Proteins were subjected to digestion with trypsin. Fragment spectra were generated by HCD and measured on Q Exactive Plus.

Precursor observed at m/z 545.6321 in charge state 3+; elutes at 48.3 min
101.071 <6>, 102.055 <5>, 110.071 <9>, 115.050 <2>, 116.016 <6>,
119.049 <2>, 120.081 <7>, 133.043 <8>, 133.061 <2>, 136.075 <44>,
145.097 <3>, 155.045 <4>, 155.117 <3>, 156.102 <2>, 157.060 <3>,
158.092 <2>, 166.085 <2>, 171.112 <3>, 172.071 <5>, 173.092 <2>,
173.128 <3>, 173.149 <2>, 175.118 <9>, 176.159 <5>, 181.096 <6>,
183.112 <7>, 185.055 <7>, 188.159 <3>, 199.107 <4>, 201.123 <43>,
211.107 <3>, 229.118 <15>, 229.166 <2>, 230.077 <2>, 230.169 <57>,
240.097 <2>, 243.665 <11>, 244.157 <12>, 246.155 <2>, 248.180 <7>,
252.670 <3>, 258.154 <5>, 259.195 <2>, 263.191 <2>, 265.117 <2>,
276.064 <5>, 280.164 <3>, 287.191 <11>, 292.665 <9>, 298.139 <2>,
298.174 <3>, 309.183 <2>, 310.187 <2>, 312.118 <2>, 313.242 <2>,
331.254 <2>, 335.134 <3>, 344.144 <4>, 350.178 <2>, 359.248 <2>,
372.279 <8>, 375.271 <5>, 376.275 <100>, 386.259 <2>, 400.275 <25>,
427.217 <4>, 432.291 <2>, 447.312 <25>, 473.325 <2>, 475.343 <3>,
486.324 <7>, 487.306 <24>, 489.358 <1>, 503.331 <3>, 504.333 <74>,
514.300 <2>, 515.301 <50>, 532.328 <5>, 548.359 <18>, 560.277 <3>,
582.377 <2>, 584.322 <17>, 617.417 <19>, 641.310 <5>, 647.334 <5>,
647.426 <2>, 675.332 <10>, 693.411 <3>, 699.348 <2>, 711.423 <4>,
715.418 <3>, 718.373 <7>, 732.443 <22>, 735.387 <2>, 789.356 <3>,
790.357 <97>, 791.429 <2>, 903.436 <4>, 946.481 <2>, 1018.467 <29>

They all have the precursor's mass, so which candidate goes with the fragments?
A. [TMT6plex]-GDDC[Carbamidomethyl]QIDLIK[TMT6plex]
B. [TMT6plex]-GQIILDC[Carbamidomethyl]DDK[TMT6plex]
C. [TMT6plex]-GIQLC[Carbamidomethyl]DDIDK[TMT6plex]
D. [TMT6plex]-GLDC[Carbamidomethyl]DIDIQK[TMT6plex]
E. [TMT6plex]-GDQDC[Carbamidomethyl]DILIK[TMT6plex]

Option D: [TMT6plex]-GLDC[Carbamidomethyl]DIDIQK[TMT6plex]. Matched ions (b and y): 3 for A, 3 for B, 4 for C, 12 for D and 3 for E.

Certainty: confident
Annotation:
Imm-Q: 101.071
Imm-C(cam): 133.043
internal LD-CO: 201.123
internal LD: 229.118
tag ion: 230.169
y(2)-NH3++: 244.157
y(2)++: 252.670
a(1)+: 259.195
internal DC[Carbamidomethyl]: 276.064
b(1)+: 287.191
internal DID: 344.144
y(1)-NH3+: 359.248
a(2)+: 372.279
y(1)+: 376.275
b(2)+: 400.275
y(2)-H2O+: 486.324
a(3)+: 487.306
y(2)+: 504.333
b(3)+: 515.301
y(3)+: 617.417
a(4)+: 647.334
b(4)+: 675.332
y(4)-NH3+: 715.418
y(4)+: 732.443
b(5)+: 790.357
b(6)+: 903.436
b(7)+: 1018.467